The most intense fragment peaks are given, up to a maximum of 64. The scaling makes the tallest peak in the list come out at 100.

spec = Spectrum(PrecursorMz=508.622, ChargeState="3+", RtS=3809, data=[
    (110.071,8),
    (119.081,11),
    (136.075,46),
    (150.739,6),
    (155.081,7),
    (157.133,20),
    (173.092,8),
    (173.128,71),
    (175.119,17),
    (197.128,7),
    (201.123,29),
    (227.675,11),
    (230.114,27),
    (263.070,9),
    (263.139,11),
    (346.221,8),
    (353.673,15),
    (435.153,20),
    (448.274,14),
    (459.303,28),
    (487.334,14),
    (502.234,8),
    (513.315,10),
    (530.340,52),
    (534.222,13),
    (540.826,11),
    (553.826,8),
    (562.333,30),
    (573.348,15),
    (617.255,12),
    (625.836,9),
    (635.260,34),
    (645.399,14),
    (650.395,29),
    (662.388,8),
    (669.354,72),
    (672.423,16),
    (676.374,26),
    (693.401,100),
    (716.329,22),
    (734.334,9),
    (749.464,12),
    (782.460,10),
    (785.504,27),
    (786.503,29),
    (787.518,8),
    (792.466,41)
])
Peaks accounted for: y1 at 175.119, y2 at 346.221, y5 at 645.399, y6 at 782.460, y7^2+ at 448.274, y9^2+ at 562.333, y11^2+ at 662.388, y9-NH3^2+ at 553.826, a2 at 173.092, imm. H at 110.071
Peptide matches:
* EASIDILHSIVK[Carbamyl]R: low, 40%
Neutral mass: 1522.844 Da

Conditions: The analysed material came from Homo sapiens. Proteomic analysis of colon biopsy tissue from ulcerative colitis patients, comparing responders and non-responders to infliximab, and severe versus mild disease without infliximab history. The aim is to identify candidate drug targets and predictors of non-response to infliximab. Recorded for this sample: material: colon biopsy tissue; clinical group: severe ulcerative colitis; treatment: none (no infliximab history). The proteins had been digested by trypsin. The peptide ions were fragmented by HCD; the mass spectrometer was Orbitrap Exploris 480.